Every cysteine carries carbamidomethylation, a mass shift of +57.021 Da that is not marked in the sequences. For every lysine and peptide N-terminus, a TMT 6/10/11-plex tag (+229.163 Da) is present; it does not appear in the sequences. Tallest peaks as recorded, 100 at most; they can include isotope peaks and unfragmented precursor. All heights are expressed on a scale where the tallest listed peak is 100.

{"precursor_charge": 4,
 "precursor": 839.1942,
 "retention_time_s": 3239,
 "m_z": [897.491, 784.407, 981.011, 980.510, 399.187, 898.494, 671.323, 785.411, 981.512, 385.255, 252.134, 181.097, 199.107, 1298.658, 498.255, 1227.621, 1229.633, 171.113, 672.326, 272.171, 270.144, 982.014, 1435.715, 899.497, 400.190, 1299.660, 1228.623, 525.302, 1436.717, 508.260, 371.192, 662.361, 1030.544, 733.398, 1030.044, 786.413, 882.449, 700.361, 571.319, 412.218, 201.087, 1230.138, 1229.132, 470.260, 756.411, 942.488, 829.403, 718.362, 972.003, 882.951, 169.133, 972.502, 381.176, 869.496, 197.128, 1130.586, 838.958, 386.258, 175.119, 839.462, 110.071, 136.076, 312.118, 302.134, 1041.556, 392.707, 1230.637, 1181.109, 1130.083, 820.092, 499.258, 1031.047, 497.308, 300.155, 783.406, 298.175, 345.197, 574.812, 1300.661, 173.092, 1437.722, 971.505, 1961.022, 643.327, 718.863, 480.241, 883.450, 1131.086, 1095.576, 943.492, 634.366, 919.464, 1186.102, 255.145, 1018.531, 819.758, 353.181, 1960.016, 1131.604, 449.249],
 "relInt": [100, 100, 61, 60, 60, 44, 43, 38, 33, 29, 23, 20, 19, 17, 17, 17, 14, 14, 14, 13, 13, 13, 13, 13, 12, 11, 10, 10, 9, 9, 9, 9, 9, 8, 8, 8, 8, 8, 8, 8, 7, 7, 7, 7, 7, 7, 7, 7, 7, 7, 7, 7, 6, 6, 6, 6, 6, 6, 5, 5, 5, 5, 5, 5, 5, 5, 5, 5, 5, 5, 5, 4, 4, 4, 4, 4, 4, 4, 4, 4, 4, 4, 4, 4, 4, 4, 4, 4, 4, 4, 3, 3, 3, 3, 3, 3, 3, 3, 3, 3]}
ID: DYYLIPTAEVPVTNLHAGEVLEEADLPR (prob. 0.99)
Modified residues: only the fixed ones | Elemental formula: C149[13C]4H238N35[15N]O48 | Calculated mass: 3352.7394 Da | Explained intensity: 91% | Bond coverage: 20 of 27 | Source protein: Serine--tRNA ligase (serS, A0A6P1ZL60) | Order taken from the database: P6-T7, A8-E9, P11-V12, T13-L15, G18-E19, A24-D25
Peak identities:
* 175.119 = y1 +R
* 272.171 = y2 +P
* 385.255 = y3 +L
* 571.319 = y5 +AD
* 700.361 = y6 +E
* 829.403 = y7 +E
* 942.488 = y8 +L
* 1041.556 = y9 +V
* 1227.621 = y11 +GE
* 1298.658 = y12 +A
* 1435.715 = y13 +H
* 718.362 = y13(2+)
* 882.449 = y16(2+) +TNL
* 1960.016 = y18 +PV
* 980.510 = y18(2+)
* 1030.044 = y19(2+) +V
* 1130.083 = y21(2+) +AE
* 819.758 = y23(3+) +PT
* 345.197 = b1 +D
* 508.260 = b2 +Y
* 671.323 = b3 +Y
* 784.407 = b4 +L
* 897.491 = b5 +I
* 255.145 = y2-NH3
* 971.505 = y18-H2O(2+)
* 972.003 = y18-NH3(2+)
* 643.327 = a3
* 756.411 = a4
* 869.496 = a5
* 169.133 = int VP-CO
* 171.113 = int PT-CO
* 173.092 = int TA
* 181.097 = int PT-H2O
* 197.128 = int VP
* 199.107 = int PT
* 201.087 = int AE
* 252.134 = int PTA-H2O
* 270.144 = int PTA
* 298.175 = int PVT
* 300.155 = int AEV
* 302.134 = int TAE
* 399.187 = int PTAE
* 412.218 = int PVTN
* 498.255 = int PTAEV
* 525.302 = int PVTNL
* 662.361 = int PVTNLH
* 110.071 = immonium H
* 136.076 = immonium Y
* 386.258 = y3 M+1
* 400.190 = int PTAE M+1
* 499.258 = int PTAEV M+1
* 672.326 = b3 M+1
* 718.863 = y13(2+) M+1
* 785.411 = b4 M+1
* 786.413 = b4 M+2
* 820.092 = y23(3+) M+1
* 882.951 = y16(2+) M+1
* 883.450 = y16(2+) M+2
* 898.494 = b5 M+1
* 899.497 = b5 M+2
* 943.492 = y8 M+1
* 972.502 = y18-NH3(2+) M+1
* 981.011 = y18(2+) M+1
* 981.512 = y18(2+) M+2
* 982.014 = y18(2+) M+3
* 1030.544 = y19(2+) M+1
* 1031.047 = y19(2+) M+2
* 1130.586 = y21(2+) M+1
* 1131.086 = y21(2+) M+2
* 1228.623 = y11 M+1
* 1229.633 = y11 M+2
* 1230.637 = y11 M+3
* 1299.660 = y12 M+1
* 1300.661 = y12 M+2
* 1436.717 = y13 M+1
* 1437.722 = y13 M+2
* 1961.022 = y18 M+1

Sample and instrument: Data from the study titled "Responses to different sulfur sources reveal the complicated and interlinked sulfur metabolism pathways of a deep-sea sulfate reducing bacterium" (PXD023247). Source organism: Oceanidesulfovibrio marinus. Conditions of this sample: run type: fraction series; strain: CS1; material: cells. Protease used: trypsin. MS instrument: Q Exactive Plus | fragmentation: HCD.